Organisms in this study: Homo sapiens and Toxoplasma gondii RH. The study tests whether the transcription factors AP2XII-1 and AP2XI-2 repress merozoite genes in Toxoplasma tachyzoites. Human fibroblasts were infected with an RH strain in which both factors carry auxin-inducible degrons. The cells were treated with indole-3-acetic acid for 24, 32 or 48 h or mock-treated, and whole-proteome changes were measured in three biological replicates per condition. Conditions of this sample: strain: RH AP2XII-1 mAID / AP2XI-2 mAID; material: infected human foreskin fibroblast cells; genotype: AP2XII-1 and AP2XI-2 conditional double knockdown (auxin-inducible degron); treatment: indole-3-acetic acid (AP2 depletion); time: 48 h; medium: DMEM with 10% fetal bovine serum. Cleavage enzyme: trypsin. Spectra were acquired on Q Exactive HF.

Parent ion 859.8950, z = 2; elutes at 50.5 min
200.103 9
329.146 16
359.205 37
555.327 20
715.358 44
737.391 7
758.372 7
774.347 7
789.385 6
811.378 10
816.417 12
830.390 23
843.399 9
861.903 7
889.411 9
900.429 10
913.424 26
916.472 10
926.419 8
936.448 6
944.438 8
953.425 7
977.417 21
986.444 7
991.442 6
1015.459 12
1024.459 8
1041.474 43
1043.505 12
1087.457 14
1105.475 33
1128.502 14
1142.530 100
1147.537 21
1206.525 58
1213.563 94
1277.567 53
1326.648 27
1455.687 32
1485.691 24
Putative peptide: AQELATQM(+15.99)DC(+57.02)PVPSR (high, 99%)
PTMs: oxidation on M8 and carbamidomethylation on C10
Calculated mass: 1717.7764 Da
Precursor mass error: -0.5 ppm
Explained intensity: 74%
Cleavages seen: 10 of 14
Protein: Alveolin domain containing intermediate filament IMC7 (BN1205_052950, B9PYT6)
Organism: Toxoplasma gondii
Residues the ladder does not order: A1-Q2, P11-V12, P13-R15
Peaks accounted for: 359.205 is y3, 555.327 is y5, 715.358 is y6, 830.390 is y7, 977.417 is y8, 1105.475 is y9, 1206.525 is y10, 1277.567 is y11, 200.103 is b2, 329.146 is b3, 889.411 is b8, 913.424 is y8-CH4SO, 1041.474 is y9-CH4SO, 1142.530 is y10-CH4SO, 1213.563 is y11-CH4SO, 1326.648 is y12-CH4SO, 1455.687 is y13-CH4SO